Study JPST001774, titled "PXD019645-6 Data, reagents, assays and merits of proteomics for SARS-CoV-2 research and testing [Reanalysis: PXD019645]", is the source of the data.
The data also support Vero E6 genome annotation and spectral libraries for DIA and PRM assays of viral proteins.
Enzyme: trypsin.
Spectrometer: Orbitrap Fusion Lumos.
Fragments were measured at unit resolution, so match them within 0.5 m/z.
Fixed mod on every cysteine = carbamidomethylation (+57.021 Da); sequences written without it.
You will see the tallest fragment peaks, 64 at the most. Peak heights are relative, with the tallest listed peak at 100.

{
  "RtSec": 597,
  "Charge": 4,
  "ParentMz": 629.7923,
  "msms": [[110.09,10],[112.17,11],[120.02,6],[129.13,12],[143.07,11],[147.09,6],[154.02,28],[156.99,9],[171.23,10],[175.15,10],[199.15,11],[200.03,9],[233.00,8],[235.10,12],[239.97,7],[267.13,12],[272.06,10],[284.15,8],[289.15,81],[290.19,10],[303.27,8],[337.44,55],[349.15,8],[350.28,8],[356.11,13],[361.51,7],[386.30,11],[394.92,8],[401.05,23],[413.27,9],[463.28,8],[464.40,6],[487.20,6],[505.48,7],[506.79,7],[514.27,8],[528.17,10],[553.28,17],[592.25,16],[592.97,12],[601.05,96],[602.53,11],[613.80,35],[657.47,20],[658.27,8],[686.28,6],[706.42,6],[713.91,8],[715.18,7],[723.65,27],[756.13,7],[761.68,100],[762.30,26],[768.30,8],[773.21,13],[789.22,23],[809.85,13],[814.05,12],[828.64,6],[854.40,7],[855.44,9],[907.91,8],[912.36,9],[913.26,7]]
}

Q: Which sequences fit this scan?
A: SM[+15.9949]NLRPEEDDIPWEDLRDNR
Probability correct: 99%

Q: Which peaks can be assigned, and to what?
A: 175.15 y1+ +R; 289.15 y2+ +N; 337.44 y5++ +LRD; 394.92 y6++ +D; 601.05 y9++ +PWE; 657.47 y10++ +I; 723.65 y17+++; 761.68 y18+++ +N; 235.10 b2+ +SM[+15.9949]; 349.15 b3+ +N; 487.20 b8++; 602.53 b10++ +DD